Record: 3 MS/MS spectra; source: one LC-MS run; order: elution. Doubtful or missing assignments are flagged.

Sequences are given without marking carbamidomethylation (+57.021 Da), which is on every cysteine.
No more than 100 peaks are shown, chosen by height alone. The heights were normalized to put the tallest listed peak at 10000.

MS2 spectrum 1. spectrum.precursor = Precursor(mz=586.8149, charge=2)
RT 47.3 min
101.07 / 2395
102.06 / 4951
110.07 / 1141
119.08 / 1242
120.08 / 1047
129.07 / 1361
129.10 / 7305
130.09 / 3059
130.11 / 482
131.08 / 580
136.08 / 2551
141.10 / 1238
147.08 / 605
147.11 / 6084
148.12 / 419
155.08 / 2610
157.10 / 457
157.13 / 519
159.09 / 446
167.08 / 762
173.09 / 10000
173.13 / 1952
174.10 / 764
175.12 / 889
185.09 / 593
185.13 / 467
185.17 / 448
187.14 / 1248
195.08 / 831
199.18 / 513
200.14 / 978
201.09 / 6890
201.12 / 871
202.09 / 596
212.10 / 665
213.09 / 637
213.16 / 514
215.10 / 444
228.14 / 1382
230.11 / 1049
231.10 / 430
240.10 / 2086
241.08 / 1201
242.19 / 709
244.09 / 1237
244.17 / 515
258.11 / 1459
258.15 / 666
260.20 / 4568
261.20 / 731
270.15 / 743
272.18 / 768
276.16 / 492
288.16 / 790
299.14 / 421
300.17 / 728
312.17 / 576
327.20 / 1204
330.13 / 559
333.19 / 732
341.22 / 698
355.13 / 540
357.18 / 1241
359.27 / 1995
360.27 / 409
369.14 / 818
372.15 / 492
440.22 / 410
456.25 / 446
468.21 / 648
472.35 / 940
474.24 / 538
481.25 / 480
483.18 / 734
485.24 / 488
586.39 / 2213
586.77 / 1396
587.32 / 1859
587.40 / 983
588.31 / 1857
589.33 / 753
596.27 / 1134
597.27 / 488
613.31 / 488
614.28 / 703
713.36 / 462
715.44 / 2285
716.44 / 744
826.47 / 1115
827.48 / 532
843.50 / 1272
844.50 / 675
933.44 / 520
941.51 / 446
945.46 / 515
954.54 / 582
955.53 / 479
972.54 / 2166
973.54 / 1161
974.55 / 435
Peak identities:
* 147.11 = y1 +K
* 260.20 = y2 +L
* 359.27 = y3 +V
* 472.35 = y4 +L
* 715.44 = y6 +EN
* 843.50 = y7 +Q
* 972.54 = y8 +E
* 201.09 = b2 +AE
* 330.13 = b3 +E
* 129.10 = y1-H2O
* 130.09 = y1-NH3
* 242.19 = y2-H2O
* 826.47 = y7-NH3
* 954.54 = y8-H2O
* 173.09 = a2
* 327.20 = int. NLV
* 357.18 = int. ENL
* 372.15 = int. QEN
* 456.25 = int. ENLV
* 485.24 = int. QENL
* 101.07 = imm Q
* 102.06 = imm E
* 130.11 = y1-H2O isotope
* 148.12 = y1 isotope
* 174.10 = a2 isotope
* 202.09 = b2 isotope
* 261.20 = y2 isotope
* 360.27 = y3 isotope
* 716.44 = y6 isotope
* 827.48 = y7-NH3 isotope
* 844.50 = y7 isotope
* 973.54 = y8 isotope
* 974.55 = y8 2nd isotope
Peptide: AEEQENLVLK
Certainty: 0.99
Termini: one end was not made by the enzyme

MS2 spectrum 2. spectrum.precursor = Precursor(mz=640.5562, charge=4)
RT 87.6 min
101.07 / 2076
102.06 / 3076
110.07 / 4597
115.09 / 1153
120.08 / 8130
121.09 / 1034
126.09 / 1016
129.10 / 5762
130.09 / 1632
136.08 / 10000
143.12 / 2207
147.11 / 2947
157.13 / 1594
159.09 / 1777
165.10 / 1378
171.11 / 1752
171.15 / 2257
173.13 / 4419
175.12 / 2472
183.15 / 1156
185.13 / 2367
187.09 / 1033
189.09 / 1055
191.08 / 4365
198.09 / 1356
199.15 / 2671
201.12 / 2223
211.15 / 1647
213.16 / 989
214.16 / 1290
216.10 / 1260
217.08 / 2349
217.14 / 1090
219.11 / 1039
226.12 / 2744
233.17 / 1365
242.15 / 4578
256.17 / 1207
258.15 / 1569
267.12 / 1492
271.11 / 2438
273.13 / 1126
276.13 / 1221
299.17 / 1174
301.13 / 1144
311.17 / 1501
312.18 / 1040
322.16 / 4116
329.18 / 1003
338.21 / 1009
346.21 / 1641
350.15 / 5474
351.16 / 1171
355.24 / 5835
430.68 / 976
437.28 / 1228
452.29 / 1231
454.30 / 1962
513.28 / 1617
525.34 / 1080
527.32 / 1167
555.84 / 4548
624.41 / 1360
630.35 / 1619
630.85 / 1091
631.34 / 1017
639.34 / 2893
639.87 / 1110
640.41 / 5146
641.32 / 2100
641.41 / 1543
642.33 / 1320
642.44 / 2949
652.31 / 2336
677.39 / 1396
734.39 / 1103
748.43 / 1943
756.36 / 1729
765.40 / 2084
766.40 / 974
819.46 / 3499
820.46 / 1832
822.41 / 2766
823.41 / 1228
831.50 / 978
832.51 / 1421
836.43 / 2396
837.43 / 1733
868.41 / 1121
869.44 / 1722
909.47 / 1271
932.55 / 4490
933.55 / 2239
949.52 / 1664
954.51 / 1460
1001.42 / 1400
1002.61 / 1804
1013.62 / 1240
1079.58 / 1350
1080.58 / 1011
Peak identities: no assignments
Peptide: unidentified

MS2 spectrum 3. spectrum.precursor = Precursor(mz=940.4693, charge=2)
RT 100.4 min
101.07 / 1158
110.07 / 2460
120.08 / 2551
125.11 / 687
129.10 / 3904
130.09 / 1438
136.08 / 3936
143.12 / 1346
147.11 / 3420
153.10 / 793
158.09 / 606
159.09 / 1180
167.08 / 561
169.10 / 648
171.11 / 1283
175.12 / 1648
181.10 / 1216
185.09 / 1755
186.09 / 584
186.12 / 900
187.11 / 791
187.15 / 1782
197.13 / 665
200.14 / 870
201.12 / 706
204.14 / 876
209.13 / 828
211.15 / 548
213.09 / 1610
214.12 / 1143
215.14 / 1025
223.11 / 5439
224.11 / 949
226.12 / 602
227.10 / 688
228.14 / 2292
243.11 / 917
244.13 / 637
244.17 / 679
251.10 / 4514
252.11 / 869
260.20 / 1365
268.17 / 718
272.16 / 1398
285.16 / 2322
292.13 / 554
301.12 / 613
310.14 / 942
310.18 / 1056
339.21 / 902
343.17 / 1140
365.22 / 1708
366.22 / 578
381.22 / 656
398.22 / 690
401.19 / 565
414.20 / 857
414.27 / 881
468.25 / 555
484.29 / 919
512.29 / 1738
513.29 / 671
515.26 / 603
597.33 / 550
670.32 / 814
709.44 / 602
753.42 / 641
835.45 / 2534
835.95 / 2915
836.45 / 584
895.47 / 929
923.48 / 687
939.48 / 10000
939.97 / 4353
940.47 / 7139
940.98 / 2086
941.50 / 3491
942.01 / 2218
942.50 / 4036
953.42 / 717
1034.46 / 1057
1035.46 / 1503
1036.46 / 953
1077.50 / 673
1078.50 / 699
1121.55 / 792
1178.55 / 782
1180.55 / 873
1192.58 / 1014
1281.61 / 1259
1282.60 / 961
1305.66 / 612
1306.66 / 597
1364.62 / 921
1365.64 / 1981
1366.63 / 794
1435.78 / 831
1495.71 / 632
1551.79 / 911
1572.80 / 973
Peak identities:
* 147.11 = y1 +K
* 381.22 = y3 +FS
* 953.42 = y8
* 1180.55 = y10 +NL
* 1281.61 = y11 +T
* 1495.71 = y13 +N[Deamidated]V
* 171.11 = b2 +GL
* 285.16 = b3 +N
* 129.10 = y1-H2O
* 130.09 = y1-NH3
* 153.10 = b2-H2O
* 143.12 = a2
* 939.97 = prec²⁺
* 101.07 = imm Q
* 120.08 = imm F
* 940.47 = prec²⁺ isotope
Peptide: GLNVN[Deamidated]VTNLADEEQFSK with an M+1 precursor
Certainty: 0.50
Competing matches: GLNVNVTNLADEEQFSK with an M+2 precursor, 0.40

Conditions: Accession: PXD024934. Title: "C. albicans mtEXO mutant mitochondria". Material from Candida albicans was analysed. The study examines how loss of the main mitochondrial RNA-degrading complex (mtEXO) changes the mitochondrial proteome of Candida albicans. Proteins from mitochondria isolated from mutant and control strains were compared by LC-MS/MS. Experimental condition: material: isolated mitochondria; extract: FASP trypsin digest. Digested with trypsin. Instrument: LTQ Orbitrap Elite (fragmentation by HCD).